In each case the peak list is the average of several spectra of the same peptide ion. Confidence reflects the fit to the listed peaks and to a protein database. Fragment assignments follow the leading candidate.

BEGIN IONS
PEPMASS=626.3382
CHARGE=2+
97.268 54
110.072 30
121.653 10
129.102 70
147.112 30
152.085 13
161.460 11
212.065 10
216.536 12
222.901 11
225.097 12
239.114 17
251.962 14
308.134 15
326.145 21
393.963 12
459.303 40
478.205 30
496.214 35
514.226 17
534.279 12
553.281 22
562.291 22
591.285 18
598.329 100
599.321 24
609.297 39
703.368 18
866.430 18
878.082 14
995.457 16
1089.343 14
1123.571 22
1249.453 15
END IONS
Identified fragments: y1-H2O = 129.102, y4 = 459.303, y1 = 147.112, y10++ = 562.291, b10++ = 553.281, y10 = 1123.571, y6 = 703.368, y7 = 866.430
Plausible peptides:
* KSGLYEDGVRK (almost certain)
Modifications: none
Formula: C54H90N16O18
Theoretical neutral mass: 1250.6619 Da
Intensity explained: 29%
Backbone bonds with an ion: 5 of 10
Source protein: 4-hydroxy-3-methylbut-2-en-1-yl diphosphate synthase (flavodoxin) (ispG, P62620)
Position in protein: 326-336
Organism: Escherichia coli
Residues whose order the peaks leave open: S2-L4, E6-D7, G8-R10

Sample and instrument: Sample species: Escherichia coli. Fragmentation type: HCD.